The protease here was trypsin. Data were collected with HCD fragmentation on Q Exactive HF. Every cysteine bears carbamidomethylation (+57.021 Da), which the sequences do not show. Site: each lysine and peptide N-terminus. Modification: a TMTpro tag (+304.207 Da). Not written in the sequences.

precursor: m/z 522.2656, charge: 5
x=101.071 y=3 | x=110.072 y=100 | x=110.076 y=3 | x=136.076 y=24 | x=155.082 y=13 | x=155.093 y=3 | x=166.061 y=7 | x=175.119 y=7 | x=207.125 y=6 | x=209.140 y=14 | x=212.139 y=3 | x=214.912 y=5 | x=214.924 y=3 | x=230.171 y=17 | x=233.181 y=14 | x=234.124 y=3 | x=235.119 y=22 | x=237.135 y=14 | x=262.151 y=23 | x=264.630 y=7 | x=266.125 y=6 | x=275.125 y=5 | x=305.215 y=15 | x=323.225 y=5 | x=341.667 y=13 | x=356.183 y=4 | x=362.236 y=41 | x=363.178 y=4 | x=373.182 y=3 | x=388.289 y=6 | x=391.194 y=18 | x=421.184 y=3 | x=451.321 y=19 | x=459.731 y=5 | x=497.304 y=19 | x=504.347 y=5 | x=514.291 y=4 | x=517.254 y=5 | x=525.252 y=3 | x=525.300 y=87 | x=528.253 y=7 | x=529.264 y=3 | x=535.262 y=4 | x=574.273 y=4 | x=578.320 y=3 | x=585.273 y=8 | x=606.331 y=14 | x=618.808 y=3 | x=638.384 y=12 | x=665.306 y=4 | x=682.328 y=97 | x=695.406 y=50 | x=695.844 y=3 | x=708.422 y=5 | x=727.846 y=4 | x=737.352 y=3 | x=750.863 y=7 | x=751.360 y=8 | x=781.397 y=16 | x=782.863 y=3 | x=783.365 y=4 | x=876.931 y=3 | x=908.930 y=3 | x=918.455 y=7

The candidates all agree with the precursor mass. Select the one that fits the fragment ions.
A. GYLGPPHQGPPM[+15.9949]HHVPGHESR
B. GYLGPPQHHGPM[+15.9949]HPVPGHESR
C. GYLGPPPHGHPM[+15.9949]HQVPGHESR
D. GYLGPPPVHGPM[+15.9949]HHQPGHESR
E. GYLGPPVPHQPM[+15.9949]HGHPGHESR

GYLGPPHQGPPM[+15.9949]HHVPGHESR, labeled A. The number of matched b and y ions is 16 for A, 13 for B, 13 for C, 12 for D and 12 for E.

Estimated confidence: secure, 99%
What each peak is: 101.071 is immonium Q | 110.072 is immonium H | 136.076 is immonium Y | 155.082 is internal-GP | 175.119 is y1 | 207.125 is internal-PH-CO | 209.140 is internal-HV-CO | 235.119 is internal-PH | 237.135 is internal-HV | 262.151 is y2 | 264.630 is y4^2 | 266.125 is internal-HQ | 275.125 is internal-HH | 305.215 is tag ion | 341.667 is y6^2 | 362.236 is b1 | 363.178 is internal-PHQ | 373.182 is y3-H2O | 391.194 is y3 | 421.184 is internal-PGHE | 459.731 is y8^2 | 497.304 is a2 | 517.254 is internal-PPHQG | 525.300 is b2 | 528.253 is y4 | 585.273 is y5 | 606.331 is b9^2 | 638.384 is b3 | 665.306 is y6-NH3 | 682.328 is y6 | 695.406 is b4 | 781.397 is y7 | 782.863 is y14-NH3^2 | 783.365 is y14-NH3^2 isotope | 918.455 is y8